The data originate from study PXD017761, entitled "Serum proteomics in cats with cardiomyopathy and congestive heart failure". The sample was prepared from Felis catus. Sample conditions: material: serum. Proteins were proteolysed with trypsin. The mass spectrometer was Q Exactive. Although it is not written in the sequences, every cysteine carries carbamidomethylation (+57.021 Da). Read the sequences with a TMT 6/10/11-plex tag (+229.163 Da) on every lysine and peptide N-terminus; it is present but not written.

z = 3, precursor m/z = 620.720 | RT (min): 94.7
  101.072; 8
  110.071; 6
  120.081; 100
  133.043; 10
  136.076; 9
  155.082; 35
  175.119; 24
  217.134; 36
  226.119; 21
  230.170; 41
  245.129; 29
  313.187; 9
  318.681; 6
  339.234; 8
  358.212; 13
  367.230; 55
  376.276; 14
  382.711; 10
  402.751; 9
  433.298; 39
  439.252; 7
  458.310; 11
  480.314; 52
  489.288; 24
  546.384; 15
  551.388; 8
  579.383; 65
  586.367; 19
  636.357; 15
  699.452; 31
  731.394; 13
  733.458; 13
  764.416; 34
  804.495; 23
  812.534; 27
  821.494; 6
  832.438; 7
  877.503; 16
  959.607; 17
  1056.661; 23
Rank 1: HLVPGAPFLLQALVR 99%
Modifications: only the fixed ones
Chemical formula: C86[13C]4H147N22[15N]O19
Intensity explained: 75%
Backbone bonds with an ion: 11 of 14
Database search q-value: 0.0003
Source protein: C4a anaphylatoxin (A0ABI7YU38)
Protein positions: 482-496
Organism: Felis catus
Order not shown by the fragments: P4-G5, A12-V14
Explained peaks: imm F = 120.081, b3 = 579.383, b1 = 367.230, b2 = 480.314, intact tag = 230.170, internal-PF-CO = 217.134, internal-PG = 155.082, y6 = 699.452, internal-PF = 245.129, y7 = 812.534, y1 = 175.119, b6 = 804.495, y9 = 1056.661, internal-PGA = 226.119, y5 = 586.367, y8 = 959.607, internal-PFL = 358.212, b5 = 733.458, y4 = 458.310, internal-LQA = 313.187, b6++ = 402.751, imm Q = 101.072, a1 = 339.234, a3 = 551.388, imm H = 110.071